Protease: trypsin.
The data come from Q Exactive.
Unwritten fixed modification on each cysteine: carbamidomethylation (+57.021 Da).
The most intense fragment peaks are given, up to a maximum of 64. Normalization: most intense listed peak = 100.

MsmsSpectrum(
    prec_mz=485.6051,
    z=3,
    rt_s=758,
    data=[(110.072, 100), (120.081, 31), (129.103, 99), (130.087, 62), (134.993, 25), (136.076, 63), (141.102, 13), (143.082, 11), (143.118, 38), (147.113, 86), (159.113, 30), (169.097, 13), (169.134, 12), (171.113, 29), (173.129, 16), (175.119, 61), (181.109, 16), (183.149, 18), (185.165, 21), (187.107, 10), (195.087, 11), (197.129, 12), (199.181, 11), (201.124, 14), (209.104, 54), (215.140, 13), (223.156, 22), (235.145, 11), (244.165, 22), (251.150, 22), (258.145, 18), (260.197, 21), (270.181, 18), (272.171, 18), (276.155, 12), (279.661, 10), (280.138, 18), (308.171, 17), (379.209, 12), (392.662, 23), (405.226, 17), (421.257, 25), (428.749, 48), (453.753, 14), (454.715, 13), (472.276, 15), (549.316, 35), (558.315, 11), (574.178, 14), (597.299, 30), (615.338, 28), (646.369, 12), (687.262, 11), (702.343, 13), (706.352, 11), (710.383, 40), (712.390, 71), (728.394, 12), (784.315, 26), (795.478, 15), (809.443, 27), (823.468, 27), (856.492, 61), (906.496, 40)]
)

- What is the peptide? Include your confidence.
  GLVAHAPPPGHFVR
Confidence: 0.99

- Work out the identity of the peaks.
  175.12 [y1], 421.26 [y3], 558.32 [y4], 279.66 [y4++], 615.34 [y5], 308.17 [y5++], 712.39 [y6], 809.44 [y7], 405.23 [y7++], 906.50 [y8], 453.75 [y8++], 171.11 [b2], 270.18 [b3], 549.32 [b6], 646.37 [b7], 143.12 [a2], 280.14 [int(AHA)], 379.21 [int(VAHA)], 110.07 [imm(H)], 120.08 [imm(F)]